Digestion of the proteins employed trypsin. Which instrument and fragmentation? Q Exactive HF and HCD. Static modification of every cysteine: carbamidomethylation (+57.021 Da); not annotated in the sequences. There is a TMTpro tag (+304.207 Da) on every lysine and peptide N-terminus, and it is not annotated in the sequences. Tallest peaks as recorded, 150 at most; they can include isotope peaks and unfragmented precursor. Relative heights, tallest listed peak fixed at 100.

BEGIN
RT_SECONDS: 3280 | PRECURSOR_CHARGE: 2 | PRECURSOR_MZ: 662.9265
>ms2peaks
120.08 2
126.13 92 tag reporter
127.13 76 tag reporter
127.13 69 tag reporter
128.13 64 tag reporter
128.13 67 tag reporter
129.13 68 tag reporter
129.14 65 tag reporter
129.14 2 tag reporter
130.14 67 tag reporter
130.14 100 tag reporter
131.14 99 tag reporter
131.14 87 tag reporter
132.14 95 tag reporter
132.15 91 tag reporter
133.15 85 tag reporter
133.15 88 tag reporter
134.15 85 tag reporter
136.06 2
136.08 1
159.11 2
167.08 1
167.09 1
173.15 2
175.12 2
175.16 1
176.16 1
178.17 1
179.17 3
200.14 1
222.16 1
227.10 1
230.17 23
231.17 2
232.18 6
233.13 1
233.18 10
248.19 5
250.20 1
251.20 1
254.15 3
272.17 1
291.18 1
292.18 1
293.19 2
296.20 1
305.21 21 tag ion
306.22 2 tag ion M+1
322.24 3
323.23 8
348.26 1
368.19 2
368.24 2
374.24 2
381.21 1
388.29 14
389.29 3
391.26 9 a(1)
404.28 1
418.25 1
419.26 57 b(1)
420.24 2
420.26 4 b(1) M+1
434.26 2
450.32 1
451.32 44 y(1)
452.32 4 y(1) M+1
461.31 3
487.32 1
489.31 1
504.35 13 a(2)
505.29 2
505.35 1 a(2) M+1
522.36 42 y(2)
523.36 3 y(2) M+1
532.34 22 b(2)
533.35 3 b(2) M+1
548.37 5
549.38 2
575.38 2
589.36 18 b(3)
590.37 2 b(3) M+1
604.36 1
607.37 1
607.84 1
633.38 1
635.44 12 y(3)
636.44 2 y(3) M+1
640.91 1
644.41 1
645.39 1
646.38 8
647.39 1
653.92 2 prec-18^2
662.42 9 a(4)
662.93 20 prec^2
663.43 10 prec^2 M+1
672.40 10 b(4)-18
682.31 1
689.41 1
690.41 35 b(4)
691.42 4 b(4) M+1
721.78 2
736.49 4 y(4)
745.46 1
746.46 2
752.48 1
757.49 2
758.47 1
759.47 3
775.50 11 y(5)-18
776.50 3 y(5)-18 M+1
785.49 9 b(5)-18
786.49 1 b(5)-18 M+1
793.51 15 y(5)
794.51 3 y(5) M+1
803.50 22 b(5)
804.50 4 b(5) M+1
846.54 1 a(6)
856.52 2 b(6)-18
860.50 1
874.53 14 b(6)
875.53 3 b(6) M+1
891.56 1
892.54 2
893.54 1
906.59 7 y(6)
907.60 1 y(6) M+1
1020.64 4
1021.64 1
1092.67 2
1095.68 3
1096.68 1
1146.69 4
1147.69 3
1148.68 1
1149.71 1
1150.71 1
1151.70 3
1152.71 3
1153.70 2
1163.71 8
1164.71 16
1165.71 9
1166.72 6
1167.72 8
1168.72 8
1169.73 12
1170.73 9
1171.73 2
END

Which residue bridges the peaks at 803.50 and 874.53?
A gap of 71.03 fits alanine (A), residue mass 71.04.

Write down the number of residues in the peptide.
7 amino acid residues.

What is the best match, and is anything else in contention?
#1 NLGTIAK	confident

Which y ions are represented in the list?
y1, y2, y3, y4, y5 and y6.

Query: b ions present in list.
b1, b2, b3, b4, b5 and b6.

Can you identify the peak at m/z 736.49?
You are looking at y(4) at m/z 736.49, which corresponds to the last 4 residues (TIAK), charge 1+.